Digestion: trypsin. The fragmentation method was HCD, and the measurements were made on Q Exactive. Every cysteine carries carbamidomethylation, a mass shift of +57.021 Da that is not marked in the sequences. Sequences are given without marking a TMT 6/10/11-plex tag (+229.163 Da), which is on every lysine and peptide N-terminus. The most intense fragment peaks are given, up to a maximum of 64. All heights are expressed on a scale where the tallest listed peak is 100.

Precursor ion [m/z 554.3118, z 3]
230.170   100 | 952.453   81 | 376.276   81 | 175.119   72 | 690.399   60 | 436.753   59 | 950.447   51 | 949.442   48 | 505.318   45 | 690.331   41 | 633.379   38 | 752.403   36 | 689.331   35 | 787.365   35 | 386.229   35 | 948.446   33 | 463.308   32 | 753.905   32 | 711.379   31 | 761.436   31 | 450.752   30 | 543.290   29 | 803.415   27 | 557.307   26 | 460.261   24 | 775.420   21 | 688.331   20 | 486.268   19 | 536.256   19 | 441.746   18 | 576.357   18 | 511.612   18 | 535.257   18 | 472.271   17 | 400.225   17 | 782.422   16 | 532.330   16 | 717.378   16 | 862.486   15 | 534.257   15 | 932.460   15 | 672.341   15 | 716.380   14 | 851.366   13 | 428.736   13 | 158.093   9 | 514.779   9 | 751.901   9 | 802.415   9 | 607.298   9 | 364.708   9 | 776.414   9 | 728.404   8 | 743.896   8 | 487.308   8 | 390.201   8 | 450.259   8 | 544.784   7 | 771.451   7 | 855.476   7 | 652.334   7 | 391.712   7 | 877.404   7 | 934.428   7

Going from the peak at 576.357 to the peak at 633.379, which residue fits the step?
The spacing of 57.022 matches glycine (G), whose residue mass is 57.021.

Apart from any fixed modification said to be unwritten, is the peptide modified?
The answer is no.

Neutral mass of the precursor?
Neutral mass = 3 × (m/z − 1.00728) = 1659.914 Da.

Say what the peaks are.
376.276 → y1
505.318 → y2
576.357 → y3
633.379 → y4
690.399 → y5
761.436 → y6
862.486 → y7
728.404 → b5
364.708 → b5^2
400.225 → b6^2
450.752 → b7^2
486.268 → b8^2
514.779 → b9^2
543.290 → b10^2
487.308 → y2-18
557.307 → b3-17
711.379 → b5-17
782.422 → b6-17
391.712 → b6-17^2
441.746 → b7-18^2
230.170 → cleaved tag

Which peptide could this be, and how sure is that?
RMGPGATAGGAEK
ID confidence: 0.99
Other contenders: none in contention

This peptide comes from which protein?
Ras-related protein Rab-1A (RAB1A, P62820), residues 175 to 187.

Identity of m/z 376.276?
The signal at m/z 376.276 corresponds to y1, namely the last residue (K), charge 1+.